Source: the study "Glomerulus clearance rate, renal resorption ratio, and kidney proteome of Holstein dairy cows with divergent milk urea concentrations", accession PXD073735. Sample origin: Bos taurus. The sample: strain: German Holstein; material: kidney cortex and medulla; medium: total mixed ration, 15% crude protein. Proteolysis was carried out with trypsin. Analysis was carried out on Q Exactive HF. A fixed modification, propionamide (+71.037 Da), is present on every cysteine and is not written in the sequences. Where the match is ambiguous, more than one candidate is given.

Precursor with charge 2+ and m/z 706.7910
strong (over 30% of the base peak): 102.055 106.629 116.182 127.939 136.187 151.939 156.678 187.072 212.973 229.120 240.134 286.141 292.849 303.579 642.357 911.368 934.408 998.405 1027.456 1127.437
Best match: EGVESEEM[+15.9949]TEEK
Estimated confidence: 90%
Modifications: oxidation on M8 | Elemental formula: C55H89N13O28S | Precursor error: +1.0 ppm | Matched intensity: 41% | Bonds covered: 4 of 11 | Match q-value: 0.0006 | Protein match: Ankyrin 3 (ANK3, A0AAA9TB66) | Location: 1751-1762 | Neutral mass: 1411.567 Da | Residues the ladder does not order: E1-G2, E6-K12
Ion assignments:
mz,ion
102.055,a1
187.072,b2
286.141,b3
911.368,y7
934.408,y8-64
998.405,y8
1127.437,y9